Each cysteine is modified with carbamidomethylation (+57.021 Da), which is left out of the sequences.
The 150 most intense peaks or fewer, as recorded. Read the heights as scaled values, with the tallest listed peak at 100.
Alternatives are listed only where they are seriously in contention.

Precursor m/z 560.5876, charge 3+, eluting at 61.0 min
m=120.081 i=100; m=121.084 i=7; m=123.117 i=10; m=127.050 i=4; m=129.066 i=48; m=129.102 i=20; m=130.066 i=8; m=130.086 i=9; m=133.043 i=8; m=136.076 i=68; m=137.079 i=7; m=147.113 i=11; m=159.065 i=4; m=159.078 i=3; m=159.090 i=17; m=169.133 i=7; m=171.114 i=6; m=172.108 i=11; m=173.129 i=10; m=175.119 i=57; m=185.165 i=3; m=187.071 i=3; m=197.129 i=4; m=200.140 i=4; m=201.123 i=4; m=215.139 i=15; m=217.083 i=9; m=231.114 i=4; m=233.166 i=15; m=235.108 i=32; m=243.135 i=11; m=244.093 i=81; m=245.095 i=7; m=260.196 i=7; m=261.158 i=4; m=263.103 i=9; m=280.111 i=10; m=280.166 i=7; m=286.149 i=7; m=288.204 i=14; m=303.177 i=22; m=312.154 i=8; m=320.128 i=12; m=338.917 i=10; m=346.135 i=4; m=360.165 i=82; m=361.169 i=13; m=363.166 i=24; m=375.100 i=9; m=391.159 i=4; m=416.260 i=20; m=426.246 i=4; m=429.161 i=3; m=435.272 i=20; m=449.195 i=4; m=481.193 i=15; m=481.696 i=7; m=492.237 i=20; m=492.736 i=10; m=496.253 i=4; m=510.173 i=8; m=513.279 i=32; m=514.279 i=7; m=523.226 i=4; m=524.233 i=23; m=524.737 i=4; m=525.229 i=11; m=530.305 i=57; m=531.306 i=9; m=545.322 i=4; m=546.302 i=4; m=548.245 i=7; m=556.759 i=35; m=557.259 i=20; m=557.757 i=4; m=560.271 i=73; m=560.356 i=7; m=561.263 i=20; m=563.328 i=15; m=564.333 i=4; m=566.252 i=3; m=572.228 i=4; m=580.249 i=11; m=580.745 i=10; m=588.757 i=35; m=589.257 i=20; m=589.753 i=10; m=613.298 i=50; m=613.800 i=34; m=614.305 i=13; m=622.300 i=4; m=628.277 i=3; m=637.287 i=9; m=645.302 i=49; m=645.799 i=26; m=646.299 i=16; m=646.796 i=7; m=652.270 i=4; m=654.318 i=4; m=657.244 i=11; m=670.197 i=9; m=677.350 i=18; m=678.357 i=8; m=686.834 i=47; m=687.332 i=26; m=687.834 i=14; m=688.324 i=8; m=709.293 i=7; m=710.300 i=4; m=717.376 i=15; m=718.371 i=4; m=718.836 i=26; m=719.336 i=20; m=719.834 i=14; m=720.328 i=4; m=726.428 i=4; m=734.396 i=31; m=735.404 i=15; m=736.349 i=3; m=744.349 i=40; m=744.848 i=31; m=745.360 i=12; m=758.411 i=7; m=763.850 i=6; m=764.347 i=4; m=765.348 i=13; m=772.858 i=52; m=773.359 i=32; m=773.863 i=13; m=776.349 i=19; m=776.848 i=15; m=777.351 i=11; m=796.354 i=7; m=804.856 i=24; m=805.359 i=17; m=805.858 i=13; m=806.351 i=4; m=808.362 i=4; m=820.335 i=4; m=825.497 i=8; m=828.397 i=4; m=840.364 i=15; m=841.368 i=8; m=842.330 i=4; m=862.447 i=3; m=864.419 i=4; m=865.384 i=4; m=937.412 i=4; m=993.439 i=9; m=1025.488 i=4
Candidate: AGDFLEANYM[+15.9949]NLQR and a sodium ion in place of a proton (+21.982 Da), position not fixed by the fragments
P(correct): 90%
Alternative assignments: none
Protein: Complement C3 (C3, P01024); Taxon: Homo sapiens
Marked peaks:
ion	m/z
Imm-F	120.081
Imm-F iso1	121.084
b2	129.066
Imm-Y	136.076
Imm-Y iso1	137.079
y1	175.119
internal-FL-CO	233.166
internal-DF-CO	235.108
b3	244.093
b3 iso1	245.095
internal-FL	261.158
internal-DF	263.103
y2-NH3	286.149
y2	303.177
a4	363.166
b4	391.159
y3	416.260
y4-NH3	513.279
y4-NH3 iso1	514.279
y4	530.305
y4 iso1	531.306
y9-CH4SO²⁺	556.759
y9-CH4SO²⁺ iso1	557.259
y9-CH4SO²⁺ iso2	557.757
y9-NH3²⁺	580.249
y9-NH3²⁺ iso1	580.745
y9²⁺	588.757
y9²⁺ iso1	589.257
y10-CH4SO²⁺	613.298
y10-CH4SO²⁺ iso1	613.800
y10-CH4SO²⁺ iso2	614.305
y10²⁺	645.302
y10²⁺ iso1	645.799
y10²⁺ iso2	646.299
y10²⁺ iso3	646.796
y5	677.350
y5 iso1	678.357
y11-CH4SO²⁺	686.834
y11-CH4SO²⁺ iso1	687.332
y11-CH4SO²⁺ iso2	687.834
y11²⁺	718.836
y11²⁺ iso1	719.336
y11²⁺ iso2	719.834
y12-CH4SO²⁺	744.349
y12-CH4SO²⁺ iso1	744.848
y13-CH4SO²⁺	772.858
y13-CH4SO²⁺ iso1	773.359
y13-CH4SO²⁺ iso2	773.863
y12²⁺	776.349
y12²⁺ iso1	776.848
y12²⁺ iso2	777.351
y13-NH3²⁺	796.354
y13²⁺	804.856
y13²⁺ iso1	805.359
y13²⁺ iso2	805.858
b8	840.364
b8 iso1	841.368
y7-NH3	937.412
y8	1025.488

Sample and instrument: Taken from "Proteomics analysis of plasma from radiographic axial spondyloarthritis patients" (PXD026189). The sample originates from Homo sapiens. Sample conditions: material: depleted plasma; treatment: adalimumab; clinical group: axial spondyloarthritis, non-responder. Digested with trypsin. Note that the instrument was Q Exactive HF.